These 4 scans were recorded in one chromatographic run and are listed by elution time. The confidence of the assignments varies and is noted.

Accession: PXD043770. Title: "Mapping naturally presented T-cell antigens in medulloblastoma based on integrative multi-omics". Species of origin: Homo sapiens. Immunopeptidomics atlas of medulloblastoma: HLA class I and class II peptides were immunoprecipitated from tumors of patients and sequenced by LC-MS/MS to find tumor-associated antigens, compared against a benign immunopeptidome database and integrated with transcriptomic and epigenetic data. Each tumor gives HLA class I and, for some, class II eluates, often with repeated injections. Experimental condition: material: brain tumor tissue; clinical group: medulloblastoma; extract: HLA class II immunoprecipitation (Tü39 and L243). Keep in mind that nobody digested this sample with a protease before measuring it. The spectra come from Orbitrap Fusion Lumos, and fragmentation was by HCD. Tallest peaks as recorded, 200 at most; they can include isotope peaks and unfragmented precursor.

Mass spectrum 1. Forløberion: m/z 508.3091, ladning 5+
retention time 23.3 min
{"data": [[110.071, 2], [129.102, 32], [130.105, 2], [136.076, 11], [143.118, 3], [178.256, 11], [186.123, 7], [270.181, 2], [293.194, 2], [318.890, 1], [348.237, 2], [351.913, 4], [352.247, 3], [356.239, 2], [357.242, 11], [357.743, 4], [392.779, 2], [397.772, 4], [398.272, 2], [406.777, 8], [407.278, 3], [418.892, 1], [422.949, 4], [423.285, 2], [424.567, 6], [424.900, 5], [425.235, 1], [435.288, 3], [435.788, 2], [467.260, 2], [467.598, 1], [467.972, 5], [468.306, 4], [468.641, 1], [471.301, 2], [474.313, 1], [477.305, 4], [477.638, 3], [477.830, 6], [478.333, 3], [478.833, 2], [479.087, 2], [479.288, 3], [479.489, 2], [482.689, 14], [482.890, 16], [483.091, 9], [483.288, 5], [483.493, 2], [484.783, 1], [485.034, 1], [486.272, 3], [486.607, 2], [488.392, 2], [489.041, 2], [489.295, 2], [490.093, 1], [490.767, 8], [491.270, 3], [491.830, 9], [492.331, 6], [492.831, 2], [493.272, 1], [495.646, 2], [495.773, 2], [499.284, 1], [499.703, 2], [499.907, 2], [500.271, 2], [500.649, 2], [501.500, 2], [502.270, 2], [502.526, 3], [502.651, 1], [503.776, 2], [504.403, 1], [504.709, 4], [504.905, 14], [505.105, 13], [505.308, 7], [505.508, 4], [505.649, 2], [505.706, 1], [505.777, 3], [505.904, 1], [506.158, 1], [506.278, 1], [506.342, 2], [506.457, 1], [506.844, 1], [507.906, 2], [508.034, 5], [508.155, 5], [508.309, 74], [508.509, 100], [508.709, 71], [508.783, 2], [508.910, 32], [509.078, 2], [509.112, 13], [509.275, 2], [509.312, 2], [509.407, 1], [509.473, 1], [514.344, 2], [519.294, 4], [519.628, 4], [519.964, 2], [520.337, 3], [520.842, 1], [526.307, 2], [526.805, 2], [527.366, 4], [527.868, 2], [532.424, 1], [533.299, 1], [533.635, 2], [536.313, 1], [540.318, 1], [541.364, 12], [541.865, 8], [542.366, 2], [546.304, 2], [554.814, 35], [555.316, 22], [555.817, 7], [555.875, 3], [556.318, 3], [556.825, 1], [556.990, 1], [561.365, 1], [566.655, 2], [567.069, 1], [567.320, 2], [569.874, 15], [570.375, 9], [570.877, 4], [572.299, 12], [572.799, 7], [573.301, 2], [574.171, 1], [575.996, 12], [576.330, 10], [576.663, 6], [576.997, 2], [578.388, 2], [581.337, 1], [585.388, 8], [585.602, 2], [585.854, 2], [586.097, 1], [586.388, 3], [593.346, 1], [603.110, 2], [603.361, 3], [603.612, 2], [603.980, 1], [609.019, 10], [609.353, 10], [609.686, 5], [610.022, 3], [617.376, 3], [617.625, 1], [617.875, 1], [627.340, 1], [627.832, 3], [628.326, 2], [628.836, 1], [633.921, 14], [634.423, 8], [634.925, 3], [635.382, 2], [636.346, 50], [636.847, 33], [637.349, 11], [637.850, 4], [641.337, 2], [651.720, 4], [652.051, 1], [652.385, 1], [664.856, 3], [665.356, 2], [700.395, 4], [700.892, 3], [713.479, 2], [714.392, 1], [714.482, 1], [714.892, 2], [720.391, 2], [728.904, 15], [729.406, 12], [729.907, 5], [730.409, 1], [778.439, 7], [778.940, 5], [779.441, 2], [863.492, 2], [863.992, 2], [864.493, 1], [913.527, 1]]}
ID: AKRTKKVGIVGKYGTRYGASLRK - 0.99
PTMs: none | Theoretical neutral mass: 2536.5078 Da | Organism: Homo sapiens | Residues whose order the peaks leave open: A1-R3, T4-K5, T15-K23
Annotated peaks: y9^2+ at 526.31; y10^2+ at 554.81; y11^2+ at 636.35; y11^3+ at 424.57; y12^2+ at 700.40; y12^3+ at 467.26; y13^2+ at 728.90; y13^3+ at 486.27; y14^2+ at 778.44; y14^3+ at 519.29; y15^3+ at 556.99; y16^2+ at 863.49; y16^3+ at 576.00; y17^3+ at 609.02; y18^3+ at 651.72; b3 at 356.24; b5 at 585.39; b5^2+ at 293.19; b6 at 713.48; b6^2+ at 357.24; b7^2+ at 406.78; b8^2+ at 435.29; b9^2+ at 491.83; b10^2+ at 541.36; b11^2+ at 569.87; b12^2+ at 633.92; b12^3+ at 422.95; b13^3+ at 477.31; y1-H2O at 129.10; y10-NH3^2+ at 546.30; y11-H2O^2+ at 627.34; y11-NH3^2+ at 627.83; y13-NH3^2+ at 720.39; b6-H2O^2+ at 348.24; b7-H2O^2+ at 397.77; b11-NH3^2+ at 561.37; parent-H2O^5+ at 504.71; parent-NH3^5+ at 504.91; parent^5+ at 508.31; int(GK) at 186.12; int(VGI) at 270.18; int(KRTK) at 514.34; Y immonium at 136.08; y1-H2O isotope at 130.11; b6^2+ isotope at 357.74; b7-H2O^2+ isotope at 398.27; b7^2+ isotope at 407.28; b12^3+ isotope at 423.29; y11^3+ isotope at 424.90; y11^3+ 2nd isotope at 425.24; b8^2+ isotope at 435.79; y12^3+ isotope at 467.60; b13^3+ isotope at 477.64; y13^3+ isotope at 486.61; b9^2+ isotope at 492.33; b9^2+ 2nd isotope at 492.83; parent-NH3^5+ isotope at 505.11; parent-NH3^5+ 2nd isotope at 505.31; parent-NH3^5+ 3rd isotope at 505.51; parent^5+ isotope at 508.51; parent^5+ 2nd isotope at 508.71; parent^5+ 3rd isotope at 508.91; y14^3+ isotope at 519.63; y14^3+ 2nd isotope at 519.96; y9^2+ isotope at 526.81; b10^2+ isotope at 541.87; b10^2+ 2nd isotope at 542.37; y10^2+ isotope at 555.32; y10^2+ 2nd isotope at 555.82; y10^2+ 3rd isotope at 556.32; b11^2+ isotope at 570.38; b11^2+ 2nd isotope at 570.88; y16^3+ isotope at 576.33; y16^3+ 2nd isotope at 576.66; y16^3+ 3rd isotope at 577.00; y17^3+ isotope at 609.35; y17^3+ 2nd isotope at 609.69; y17^3+ 3rd isotope at 610.02; b12^2+ isotope at 634.42; b12^2+ 2nd isotope at 634.93; y11^2+ isotope at 636.85; y11^2+ 2nd isotope at 637.35; y11^2+ 3rd isotope at 637.85; y18^3+ isotope at 652.05; y18^3+ 2nd isotope at 652.39; y12^2+ isotope at 700.89; b6 isotope at 714.48; y13^2+ isotope at 729.41; y13^2+ 2nd isotope at 729.91; y13^2+ 3rd isotope at 730.41; y14^2+ isotope at 778.94; y14^2+ 2nd isotope at 779.44; y16^2+ isotope at 863.99; y16^2+ 2nd isotope at 864.49

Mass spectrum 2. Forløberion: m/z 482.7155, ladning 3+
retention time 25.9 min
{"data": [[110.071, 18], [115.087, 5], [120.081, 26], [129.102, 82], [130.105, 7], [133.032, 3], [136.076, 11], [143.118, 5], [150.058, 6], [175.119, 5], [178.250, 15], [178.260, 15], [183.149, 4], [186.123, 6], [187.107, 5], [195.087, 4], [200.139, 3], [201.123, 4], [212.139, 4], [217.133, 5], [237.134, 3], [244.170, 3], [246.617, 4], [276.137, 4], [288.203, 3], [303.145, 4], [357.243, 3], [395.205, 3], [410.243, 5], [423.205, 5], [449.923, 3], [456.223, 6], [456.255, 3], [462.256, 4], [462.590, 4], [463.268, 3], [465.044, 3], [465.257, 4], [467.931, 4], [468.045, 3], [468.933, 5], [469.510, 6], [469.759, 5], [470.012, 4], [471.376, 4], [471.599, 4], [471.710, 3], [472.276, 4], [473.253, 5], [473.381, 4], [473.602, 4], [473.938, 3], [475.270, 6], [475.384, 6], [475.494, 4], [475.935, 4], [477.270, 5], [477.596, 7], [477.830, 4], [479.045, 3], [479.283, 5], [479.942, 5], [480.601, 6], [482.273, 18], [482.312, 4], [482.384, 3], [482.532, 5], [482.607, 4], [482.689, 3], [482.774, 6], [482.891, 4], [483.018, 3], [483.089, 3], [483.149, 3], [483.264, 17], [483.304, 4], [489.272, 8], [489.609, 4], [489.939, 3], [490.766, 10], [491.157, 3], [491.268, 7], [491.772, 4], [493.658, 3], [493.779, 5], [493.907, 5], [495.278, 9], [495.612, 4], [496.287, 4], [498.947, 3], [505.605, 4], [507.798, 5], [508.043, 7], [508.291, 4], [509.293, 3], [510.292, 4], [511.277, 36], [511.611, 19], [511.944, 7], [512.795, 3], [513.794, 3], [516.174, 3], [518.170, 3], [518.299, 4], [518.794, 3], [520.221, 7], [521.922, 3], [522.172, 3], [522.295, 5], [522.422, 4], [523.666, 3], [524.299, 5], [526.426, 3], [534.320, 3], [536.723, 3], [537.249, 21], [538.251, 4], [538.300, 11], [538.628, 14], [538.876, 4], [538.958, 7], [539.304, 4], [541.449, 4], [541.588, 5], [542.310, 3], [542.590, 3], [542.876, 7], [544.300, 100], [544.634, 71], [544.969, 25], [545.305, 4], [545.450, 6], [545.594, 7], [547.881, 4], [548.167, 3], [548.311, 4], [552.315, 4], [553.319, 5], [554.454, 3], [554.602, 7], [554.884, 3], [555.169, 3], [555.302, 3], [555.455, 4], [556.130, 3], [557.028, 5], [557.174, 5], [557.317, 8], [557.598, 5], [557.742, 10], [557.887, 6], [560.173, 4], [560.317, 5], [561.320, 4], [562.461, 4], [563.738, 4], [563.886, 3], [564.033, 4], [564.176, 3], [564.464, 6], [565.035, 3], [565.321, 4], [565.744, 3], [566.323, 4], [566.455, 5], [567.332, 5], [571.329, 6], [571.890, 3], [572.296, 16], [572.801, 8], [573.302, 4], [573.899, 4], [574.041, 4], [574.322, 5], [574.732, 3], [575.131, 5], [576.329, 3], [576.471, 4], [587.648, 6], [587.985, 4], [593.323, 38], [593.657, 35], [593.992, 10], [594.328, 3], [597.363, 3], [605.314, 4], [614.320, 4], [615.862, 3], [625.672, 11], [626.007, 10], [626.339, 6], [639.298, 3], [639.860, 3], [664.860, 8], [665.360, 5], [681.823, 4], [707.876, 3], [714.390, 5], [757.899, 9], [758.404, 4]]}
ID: unknown

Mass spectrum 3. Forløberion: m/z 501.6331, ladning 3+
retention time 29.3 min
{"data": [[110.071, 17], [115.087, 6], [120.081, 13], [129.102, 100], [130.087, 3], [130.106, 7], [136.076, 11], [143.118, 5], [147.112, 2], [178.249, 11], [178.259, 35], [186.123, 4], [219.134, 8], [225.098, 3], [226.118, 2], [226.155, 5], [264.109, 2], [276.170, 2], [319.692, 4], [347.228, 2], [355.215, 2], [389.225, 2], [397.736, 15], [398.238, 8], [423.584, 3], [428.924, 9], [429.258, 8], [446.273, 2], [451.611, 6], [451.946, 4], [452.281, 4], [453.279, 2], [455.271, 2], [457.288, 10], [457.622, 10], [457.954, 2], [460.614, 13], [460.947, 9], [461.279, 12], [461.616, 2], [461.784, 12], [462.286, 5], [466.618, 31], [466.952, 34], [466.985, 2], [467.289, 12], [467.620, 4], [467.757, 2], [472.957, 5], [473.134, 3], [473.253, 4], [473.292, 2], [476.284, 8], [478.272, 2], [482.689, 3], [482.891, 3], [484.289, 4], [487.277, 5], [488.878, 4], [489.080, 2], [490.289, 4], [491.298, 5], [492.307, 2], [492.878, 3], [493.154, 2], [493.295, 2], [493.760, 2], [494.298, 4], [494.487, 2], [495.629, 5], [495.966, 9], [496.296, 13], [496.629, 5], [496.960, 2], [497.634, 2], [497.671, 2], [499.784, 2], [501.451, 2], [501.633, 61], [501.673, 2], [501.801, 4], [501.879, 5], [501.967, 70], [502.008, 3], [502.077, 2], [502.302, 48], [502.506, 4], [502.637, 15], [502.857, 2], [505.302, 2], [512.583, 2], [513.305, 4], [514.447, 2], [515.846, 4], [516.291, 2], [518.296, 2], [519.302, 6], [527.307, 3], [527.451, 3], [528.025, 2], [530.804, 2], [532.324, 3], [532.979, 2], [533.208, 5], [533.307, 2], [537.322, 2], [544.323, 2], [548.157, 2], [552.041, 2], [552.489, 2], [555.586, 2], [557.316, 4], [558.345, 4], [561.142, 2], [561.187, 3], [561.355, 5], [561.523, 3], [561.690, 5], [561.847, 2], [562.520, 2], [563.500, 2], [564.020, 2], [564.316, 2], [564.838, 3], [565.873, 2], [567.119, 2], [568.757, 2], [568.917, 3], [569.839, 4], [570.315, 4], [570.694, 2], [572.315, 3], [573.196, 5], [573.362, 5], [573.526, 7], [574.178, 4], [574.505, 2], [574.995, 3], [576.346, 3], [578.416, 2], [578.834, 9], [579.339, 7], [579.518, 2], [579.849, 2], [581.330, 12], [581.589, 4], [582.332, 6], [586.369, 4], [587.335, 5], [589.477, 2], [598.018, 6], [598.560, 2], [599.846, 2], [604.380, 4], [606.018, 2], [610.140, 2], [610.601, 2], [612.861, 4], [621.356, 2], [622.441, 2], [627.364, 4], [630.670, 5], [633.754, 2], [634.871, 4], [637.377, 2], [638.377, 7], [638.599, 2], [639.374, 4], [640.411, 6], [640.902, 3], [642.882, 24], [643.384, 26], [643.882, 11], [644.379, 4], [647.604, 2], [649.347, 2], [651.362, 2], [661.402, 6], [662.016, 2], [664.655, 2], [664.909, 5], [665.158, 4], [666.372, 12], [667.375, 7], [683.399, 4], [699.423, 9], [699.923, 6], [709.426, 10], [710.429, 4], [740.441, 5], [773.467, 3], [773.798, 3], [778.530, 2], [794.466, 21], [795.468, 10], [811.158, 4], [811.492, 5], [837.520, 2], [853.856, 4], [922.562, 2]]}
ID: KRFSFKKSFKLS - 0.99
PTMs: none | Theoretical neutral mass: 1501.8769 Da | Organism: Homo sapiens | Residues whose order the peaks leave open: K1-S4
Annotated peaks: y2 at 219.13; y3 at 347.23; y4 at 494.30; y5 at 581.33; y6 at 709.43; y6^2+ at 355.22; y7 at 837.52; b4 at 519.30; b5 at 666.37; b6 at 794.47; b6^2+ at 397.74; b7 at 922.56; b7^2+ at 461.78; b8^2+ at 505.30; b9^2+ at 578.83; b10^2+ at 642.88; b11^2+ at 699.42; y4-H2O at 476.28; y8-NH3^2+ at 484.29; y9-H2O^2+ at 527.31; b5-NH3 at 649.35; b6-NH3^2+ at 389.23; b8-H2O^2+ at 496.30; b9-NH3^2+ at 570.32; a5 at 638.38; parent-H2O^3+ at 495.63; parent^3+ at 501.63; int(SFKK) at 491.30; F immonium at 120.08; b6^2+ isotope at 398.24; b7^2+ isotope at 462.29; b9^2+ isotope at 579.34; y5 isotope at 582.33; b10^2+ isotope at 643.38; b10^2+ 2nd isotope at 643.88; b10^2+ 3rd isotope at 644.38; b5 isotope at 667.38; b11^2+ isotope at 699.92; y6 isotope at 710.43; b6 isotope at 795.47

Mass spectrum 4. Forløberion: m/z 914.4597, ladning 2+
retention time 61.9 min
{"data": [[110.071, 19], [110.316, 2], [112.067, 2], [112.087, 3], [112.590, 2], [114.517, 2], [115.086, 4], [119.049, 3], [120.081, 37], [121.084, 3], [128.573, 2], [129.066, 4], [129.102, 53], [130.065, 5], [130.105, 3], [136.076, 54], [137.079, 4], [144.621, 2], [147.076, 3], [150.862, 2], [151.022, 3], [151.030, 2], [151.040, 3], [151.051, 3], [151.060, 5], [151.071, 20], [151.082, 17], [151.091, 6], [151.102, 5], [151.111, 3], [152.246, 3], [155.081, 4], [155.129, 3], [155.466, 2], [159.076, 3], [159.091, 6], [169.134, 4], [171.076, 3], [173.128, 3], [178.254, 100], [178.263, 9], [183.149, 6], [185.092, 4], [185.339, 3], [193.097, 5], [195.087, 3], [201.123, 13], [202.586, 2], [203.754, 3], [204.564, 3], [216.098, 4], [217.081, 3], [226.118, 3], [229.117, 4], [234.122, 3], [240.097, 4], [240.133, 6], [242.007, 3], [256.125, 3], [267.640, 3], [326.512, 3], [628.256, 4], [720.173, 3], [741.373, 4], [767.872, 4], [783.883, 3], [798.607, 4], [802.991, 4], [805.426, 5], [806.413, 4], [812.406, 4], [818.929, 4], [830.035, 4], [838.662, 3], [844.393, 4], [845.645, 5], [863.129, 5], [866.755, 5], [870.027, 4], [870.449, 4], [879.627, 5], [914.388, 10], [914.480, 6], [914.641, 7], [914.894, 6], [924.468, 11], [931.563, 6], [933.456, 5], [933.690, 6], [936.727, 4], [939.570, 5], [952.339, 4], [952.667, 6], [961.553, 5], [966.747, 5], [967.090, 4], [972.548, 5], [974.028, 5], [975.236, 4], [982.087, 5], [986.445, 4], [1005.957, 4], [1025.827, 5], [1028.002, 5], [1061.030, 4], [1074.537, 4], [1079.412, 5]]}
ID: unassigned